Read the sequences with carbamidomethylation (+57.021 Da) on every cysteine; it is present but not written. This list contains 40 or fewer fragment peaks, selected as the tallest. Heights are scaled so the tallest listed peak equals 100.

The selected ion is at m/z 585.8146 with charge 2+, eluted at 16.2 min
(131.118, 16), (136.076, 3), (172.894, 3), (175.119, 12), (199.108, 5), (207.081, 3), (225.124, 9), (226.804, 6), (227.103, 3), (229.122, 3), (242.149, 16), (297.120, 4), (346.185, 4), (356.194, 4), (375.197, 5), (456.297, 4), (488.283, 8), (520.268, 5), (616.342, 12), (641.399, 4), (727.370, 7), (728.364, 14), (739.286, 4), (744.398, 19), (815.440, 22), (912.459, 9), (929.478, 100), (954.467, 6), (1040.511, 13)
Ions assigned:
* 929.478 = y8
* 815.440 = y7
* 744.398 = y6
* 242.149 = b2
* 1040.511 = y9-NH3
* 175.119 = y1
* 616.342 = y5
* 912.459 = y8-NH3
* 225.124 = b2-NH3
* 488.283 = y4
* 727.370 = y6-NH3
* 375.197 = y3
* 520.268 = y9-H2O²⁺
* 356.194 = b3
Peptide call: LQNAQQLAER
Match probability: 99%
Formula: C48H83N17O17; Theoretical neutral mass: 1169.6153 Da; Precursor error: -0.5 ppm; Backbone bonds with an ion: 7 of 9; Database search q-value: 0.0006; Precursor neutral mass: 1169.615 Da; Order not shown by the fragments: L1-Q2, A8-E9

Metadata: Protease for the digest: trypsin. For these measurements the instrument was Orbitrap Exploris 240.